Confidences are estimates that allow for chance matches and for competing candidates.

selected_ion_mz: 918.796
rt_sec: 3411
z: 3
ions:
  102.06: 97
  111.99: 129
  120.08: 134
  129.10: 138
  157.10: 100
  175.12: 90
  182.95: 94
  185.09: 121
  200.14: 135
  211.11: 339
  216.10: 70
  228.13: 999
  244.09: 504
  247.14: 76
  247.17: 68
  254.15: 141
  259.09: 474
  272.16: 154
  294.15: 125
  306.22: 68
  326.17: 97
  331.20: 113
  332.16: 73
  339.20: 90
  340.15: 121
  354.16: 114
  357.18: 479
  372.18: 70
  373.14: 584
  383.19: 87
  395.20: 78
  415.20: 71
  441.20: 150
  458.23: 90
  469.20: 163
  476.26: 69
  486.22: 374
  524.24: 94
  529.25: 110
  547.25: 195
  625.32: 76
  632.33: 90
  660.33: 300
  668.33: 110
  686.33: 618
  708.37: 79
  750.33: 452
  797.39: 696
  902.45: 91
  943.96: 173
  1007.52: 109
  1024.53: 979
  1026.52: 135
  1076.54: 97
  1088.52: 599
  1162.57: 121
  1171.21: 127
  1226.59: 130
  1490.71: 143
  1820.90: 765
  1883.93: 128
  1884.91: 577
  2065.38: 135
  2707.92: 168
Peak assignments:
ion	m/z
y2	294.15
y3	395.20
y4	524.24
y6	750.33
y9	1088.52
y16	1884.91
b2	228.13
b3	357.18
b4	486.22
y1-H2O	129.10
y3-CH4SO	331.20
y6-CH4SO	686.33
y9-CH4SO	1024.53
b2-NH3	211.11
b3-NH3	340.15
b4-NH3	469.20
a2	200.14
int IAS-H2O	254.15
int IAS	272.16
int PSF	332.16
int PLQ	339.20
int EEI-H2O	354.16
int EEI	372.18
int NEE	373.14
int PSFTN	547.25
imm E	102.06
imm F	120.08
Possible identities:
1) LNEEIASLPSFTNIHPLQPEETM(ox)K (90%)
Bond coverage: 9 of 23; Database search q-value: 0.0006; Source protein: Probable glycine dehydrogenase (decarboxylating) subunit 2 (gcvP2, S6A4C1); Location: 79-102; Order not shown by the fragments: L1-N2, I5-L8, P9-H15, P16-Q18, P19-E20, M23-K24

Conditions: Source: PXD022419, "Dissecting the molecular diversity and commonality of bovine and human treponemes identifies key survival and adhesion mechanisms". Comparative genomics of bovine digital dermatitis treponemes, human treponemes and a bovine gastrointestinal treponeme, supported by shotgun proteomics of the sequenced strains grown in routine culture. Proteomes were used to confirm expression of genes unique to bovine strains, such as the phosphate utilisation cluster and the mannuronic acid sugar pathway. Recorded for this sample: organism: Treponema pedis; material: cell pellet. Digestion of the proteins employed trypsin. The mass spectrometer used for acquisition was Q Exactive.